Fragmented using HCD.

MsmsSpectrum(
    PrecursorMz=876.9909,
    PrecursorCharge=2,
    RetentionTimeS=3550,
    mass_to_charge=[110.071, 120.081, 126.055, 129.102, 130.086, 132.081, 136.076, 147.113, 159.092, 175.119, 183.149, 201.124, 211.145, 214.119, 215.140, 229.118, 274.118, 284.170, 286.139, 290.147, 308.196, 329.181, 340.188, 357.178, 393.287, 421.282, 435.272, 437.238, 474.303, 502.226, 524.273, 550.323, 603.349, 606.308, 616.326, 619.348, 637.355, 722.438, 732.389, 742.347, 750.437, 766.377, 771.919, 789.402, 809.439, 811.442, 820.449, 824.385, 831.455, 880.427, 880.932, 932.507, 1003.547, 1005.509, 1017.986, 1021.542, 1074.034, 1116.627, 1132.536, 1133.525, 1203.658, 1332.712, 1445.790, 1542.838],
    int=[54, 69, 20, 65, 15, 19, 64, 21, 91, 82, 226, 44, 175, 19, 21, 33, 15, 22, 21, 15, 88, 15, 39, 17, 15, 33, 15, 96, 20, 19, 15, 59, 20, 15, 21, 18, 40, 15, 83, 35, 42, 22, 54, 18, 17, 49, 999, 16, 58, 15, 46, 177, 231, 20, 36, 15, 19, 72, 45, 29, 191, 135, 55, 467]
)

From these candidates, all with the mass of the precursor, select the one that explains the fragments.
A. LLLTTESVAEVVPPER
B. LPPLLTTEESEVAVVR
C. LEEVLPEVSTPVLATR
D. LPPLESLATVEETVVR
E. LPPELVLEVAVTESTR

Answer: D
Compare the matched b and y ions: 3 for A, 9 for B, 2 for C, 20 for D and 10 for E.

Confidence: very high, 99%
Peak identities: 175.119 [y1] | 183.149 [a2] | 201.124 [internal SL] | 211.145 [b2] | 229.118 [internal VE] | 308.196 [b3] | 340.188 [internal PLE] | 393.287 [a4] | 421.282 [b4] | 437.238 [internal PPLE] | 474.303 [y4] | 524.273 [internal PPLES] | 550.323 [b5] | 603.349 [y5] | 619.348 [b6-H2O] | 637.355 [b6] | 732.389 [y6] | 750.437 [b7] | 771.919 [y14++] | 811.442 [y15-H2O++] | 820.449 [y15++] | 831.455 [y7] | 932.507 [y8] | 1003.547 [y9] | 1116.627 [y10] | 1203.658 [y11] | 1332.712 [y12] | 1445.790 [y13] | 1542.838 [y14]